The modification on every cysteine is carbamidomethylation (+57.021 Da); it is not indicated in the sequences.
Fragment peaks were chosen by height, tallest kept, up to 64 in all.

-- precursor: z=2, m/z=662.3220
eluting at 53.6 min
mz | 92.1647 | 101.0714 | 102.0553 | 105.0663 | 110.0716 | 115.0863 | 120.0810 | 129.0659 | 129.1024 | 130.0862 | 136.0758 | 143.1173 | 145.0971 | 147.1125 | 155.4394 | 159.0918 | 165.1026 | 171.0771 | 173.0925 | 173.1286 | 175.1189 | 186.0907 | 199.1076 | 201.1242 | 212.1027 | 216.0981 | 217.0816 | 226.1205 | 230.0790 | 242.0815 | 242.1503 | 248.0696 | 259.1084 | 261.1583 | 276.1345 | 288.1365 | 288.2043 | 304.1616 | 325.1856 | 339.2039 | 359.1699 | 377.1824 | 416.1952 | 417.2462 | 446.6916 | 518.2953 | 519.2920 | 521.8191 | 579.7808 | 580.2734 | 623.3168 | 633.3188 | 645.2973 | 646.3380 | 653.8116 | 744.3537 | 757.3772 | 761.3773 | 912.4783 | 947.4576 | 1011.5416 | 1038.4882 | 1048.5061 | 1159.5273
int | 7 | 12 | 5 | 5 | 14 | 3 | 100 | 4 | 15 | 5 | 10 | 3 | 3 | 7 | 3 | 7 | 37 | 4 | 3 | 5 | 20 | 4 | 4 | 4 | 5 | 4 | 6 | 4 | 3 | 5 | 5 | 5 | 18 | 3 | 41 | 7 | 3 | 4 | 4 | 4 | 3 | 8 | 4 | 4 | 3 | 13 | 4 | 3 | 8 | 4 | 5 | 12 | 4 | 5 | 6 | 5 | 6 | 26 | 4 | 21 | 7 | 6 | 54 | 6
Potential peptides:
  FQTWQDTLER	0.99
Mass error: +3.0 ppm; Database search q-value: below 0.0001; From protein: A-type voltage-gated potassium channel KCND2 (Kcnd2, Q9Z0V2); Position in protein: 52-61; Taxon: Mus musculus; Neutral mass: 1322.629 Da; Order taken from the database: F1-Q2
What each peak is: {"y1+": 175.12, "y2+": 304.16, "y3+": 417.25, "y4+": 518.30, "y5+": 633.32, "y6+": 761.38, "y7+": 947.46, "y8+": 1048.51, "b2+": 276.13, "b3+": 377.18, "y6-NH3+": 744.35, "y9-NH3+": 1159.53, "y9-H2O++": 579.78, "y9-NH3++": 580.27, "b2-NH3+": 259.11, "b3-H2O+": 359.17, "parent-NH3++": 653.81, "internal DT": 217.08, "internal TW": 288.14, "internal QTW": 416.20, "immonium Q": 101.07, "immonium E": 102.06, "immonium F": 120.08, "immonium W": 159.09}

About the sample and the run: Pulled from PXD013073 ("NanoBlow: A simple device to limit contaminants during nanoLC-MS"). organism=Mus musculus. The sample: material: brain tryptic digest; dose: 100 ng peptide injected. Digestion: trypsin. The instrument was Q Exactive, and the fragmentation method was HCD.